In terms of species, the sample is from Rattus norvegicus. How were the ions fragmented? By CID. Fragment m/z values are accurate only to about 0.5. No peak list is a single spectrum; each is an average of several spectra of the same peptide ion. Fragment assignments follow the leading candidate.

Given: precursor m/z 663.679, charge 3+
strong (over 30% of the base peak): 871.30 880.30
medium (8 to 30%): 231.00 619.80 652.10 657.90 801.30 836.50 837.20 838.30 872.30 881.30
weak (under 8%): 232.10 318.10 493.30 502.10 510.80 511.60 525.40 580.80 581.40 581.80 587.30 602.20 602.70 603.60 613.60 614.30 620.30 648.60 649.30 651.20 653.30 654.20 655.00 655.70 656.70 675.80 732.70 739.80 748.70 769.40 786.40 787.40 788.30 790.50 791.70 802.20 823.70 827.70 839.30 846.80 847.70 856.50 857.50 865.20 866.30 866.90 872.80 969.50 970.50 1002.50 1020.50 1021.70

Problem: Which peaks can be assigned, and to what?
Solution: 231.00 = y2 +PD; 318.10 = y3 +S; 786.40 = y7; 1020.50 = y9 +PH; 510.80 = y9 2+; 493.30 = b5; 769.40 = b7 +YI; 856.50 = b8 +S; 969.50 = b9 +L; 801.30 = b14 2+; 836.50 = b15 2+ +A; 880.30 = b16 2+ +S; 619.80 = b17 3+ +P; 871.30 = b16-H2O 2+ or b16-NH3 2+; 657.90 = parent-H2O 3+; 970.50 = b9 iso1

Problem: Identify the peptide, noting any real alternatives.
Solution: {"E(pyro)GKPVYISLPHFLHASPD": "confident"}